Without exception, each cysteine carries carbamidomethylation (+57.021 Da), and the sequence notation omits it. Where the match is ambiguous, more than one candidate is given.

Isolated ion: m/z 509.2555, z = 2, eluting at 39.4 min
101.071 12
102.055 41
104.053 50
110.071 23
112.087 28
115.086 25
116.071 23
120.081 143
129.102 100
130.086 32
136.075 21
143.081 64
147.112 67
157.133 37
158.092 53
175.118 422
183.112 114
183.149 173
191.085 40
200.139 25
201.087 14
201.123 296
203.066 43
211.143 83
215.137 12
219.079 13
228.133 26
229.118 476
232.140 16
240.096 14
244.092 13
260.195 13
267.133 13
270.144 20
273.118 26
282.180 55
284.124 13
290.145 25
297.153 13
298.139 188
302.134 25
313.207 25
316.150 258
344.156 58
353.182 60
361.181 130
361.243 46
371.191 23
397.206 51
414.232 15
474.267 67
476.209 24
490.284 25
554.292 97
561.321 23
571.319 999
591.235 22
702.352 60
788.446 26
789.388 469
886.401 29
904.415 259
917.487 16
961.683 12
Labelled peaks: y1 (175.118) | y2 (290.145) | y3 (361.181) | y4 (474.267) | y5 (571.319) | y6 (702.352) | y7 (789.388) | y8 (904.415) | b2 (229.118) | b3 (316.150) | y1-NH3 (158.092) | y2-NH3 (273.118) | y3-NH3 (344.156) | y5-NH3 (554.292) | y8-H2O (886.401) | b3-H2O (298.139) | a2 (201.123) | internal PI-CO (183.149) | internal SM-CO (191.085) | internal DS (203.066) | internal PI (211.143) | internal SM (219.079) | internal PIA (282.180) | internal PIAD (397.206) | imm M (104.053) | imm R-NH3 (112.087)
Possible sequences:
  IDSMPIADR (0.99)
Formula: C42H72N12O15S | Calculated mass: 1016.4961 Da | Precursor error: +0.4 ppm | From protein: Lipoprotein (HMPREF9195_00249, A0AA87NRG9) | Protein positions: 297-305 | Precursor neutral mass: 1016.496 Da | Residues whose order the peaks leave open: none
Probable second peptide in the scan: VENLAETIK (2+), giving y1 (147.112) | y2 (260.195) | y3 (361.243) | y4 (490.284) | y5 (561.321) | y7 (788.446) | y8 (917.487)

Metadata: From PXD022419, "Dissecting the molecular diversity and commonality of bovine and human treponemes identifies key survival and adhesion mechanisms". Recorded for this sample: material: cell pellet. Digested with trypsin. What were the spectra measured on? Q Exactive.